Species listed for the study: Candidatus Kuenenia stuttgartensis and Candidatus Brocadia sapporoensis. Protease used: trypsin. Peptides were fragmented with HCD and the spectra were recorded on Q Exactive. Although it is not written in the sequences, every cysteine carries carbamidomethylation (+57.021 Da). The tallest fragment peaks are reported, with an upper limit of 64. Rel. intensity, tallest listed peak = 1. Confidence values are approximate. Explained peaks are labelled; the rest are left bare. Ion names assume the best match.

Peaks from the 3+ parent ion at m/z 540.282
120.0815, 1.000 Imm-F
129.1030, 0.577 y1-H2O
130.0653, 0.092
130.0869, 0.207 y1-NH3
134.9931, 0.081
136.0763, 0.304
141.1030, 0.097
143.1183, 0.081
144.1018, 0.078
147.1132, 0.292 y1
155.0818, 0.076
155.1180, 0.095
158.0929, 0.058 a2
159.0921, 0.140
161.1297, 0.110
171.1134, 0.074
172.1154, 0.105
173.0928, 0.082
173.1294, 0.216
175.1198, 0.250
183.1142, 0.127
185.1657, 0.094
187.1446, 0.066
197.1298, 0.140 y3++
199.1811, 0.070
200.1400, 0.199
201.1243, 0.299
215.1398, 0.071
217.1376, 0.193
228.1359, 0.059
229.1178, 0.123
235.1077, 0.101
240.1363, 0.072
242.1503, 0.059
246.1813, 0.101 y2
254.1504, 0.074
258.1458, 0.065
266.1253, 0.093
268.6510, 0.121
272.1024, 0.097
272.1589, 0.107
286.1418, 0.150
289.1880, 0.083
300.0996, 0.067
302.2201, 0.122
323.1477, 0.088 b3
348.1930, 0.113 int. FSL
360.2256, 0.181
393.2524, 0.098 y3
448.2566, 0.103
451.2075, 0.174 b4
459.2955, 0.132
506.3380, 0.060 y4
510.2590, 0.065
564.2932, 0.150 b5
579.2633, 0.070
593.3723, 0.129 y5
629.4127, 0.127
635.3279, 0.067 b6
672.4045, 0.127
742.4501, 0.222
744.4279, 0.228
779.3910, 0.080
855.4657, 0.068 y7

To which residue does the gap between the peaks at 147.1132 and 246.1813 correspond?
The gap is 99.0681, which matches valine (V), residue mass 99.0684.

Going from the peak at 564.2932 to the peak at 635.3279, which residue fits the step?
The spacing comes out at 71.0347. That corresponds to alanine (A), residue mass 71.0371.

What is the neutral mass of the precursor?
Taking the proton mass 1.00728 off the m/z and then multiplying by 3 gives 1617.824 Da.

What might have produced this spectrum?
NAHQIAEDFSLFVK
ID confidence: high

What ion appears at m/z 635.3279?
You are looking at b6 at m/z 635.3279, which corresponds to the first 6 residues (NAHQIA), charge 1+.